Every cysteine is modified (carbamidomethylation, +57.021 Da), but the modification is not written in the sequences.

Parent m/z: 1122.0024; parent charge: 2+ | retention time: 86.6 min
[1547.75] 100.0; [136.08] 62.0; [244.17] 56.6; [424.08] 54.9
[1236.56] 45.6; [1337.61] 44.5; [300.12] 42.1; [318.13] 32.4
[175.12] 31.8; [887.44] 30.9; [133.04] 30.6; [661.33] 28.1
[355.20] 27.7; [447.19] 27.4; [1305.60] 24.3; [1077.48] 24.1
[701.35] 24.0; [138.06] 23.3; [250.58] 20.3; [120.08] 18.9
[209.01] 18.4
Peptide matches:
1. TSEFCAPLTSFDWNDVEPK, probability 0.90
PTMs: only the fixed ones | Formula: C100H143N23O34S | Calculated monoisotopic mass: 2241.9889 Da | Matched intensity: 62% | Bond coverage: 6 of 18 | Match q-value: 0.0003
Labelled peaks:
F immonium 120.08
C(cam) immonium 133.04
y(2) 244.17
b(3)-H2O 300.12
b(3) 318.13
y(3)-H2O 355.20
b(4)-H2O 447.19
PLTSFD internal 661.33
y(6) 701.35
y(10) 1236.56
y(11) 1337.61
y(13) 1547.75

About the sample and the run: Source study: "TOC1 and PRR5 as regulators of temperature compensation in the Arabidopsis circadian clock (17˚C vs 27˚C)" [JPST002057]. Organism: Arabidopsis thaliana. Proteins were cut into peptides with trypsin. These are HCD spectra acquired on Orbitrap Exploris 480.